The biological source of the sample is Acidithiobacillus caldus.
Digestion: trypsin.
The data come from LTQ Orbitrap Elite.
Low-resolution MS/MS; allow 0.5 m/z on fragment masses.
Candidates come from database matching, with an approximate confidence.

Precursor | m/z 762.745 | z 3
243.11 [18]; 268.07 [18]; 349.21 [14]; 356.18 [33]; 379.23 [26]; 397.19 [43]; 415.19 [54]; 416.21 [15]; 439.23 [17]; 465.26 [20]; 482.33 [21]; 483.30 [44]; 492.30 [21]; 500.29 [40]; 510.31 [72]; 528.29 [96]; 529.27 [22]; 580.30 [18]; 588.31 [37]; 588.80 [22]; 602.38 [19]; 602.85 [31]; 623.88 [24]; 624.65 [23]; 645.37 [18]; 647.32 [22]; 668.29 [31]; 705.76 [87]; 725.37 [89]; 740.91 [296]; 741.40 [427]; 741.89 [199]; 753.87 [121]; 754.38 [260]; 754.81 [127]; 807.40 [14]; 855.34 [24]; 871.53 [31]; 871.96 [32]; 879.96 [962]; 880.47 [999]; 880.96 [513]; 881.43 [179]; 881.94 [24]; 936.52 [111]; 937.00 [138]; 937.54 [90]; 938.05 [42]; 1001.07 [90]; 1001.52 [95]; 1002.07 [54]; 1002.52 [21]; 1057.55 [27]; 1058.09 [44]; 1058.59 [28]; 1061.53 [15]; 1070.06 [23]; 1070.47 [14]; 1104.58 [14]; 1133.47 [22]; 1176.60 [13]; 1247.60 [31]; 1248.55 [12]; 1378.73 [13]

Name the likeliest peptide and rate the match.
- ATLELPLVRPLNNPSANSHDK, 99%

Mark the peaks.
397.19 is b4-H2O+, 415.19 is b4+, 416.21 is b4+ isotope, 500.29 is a5+, 510.31 is b5-H2O+, 528.29 is b5+, 529.27 is b5+ isotope, 647.32 is y12++, 705.76 is y19+++, 725.37 is y13++, 741.40 is y7-NH3+, 855.34 is y8+, 879.96 is y16++, 937.00 is y17++, 1001.52 is y18++, 1057.55 is y19++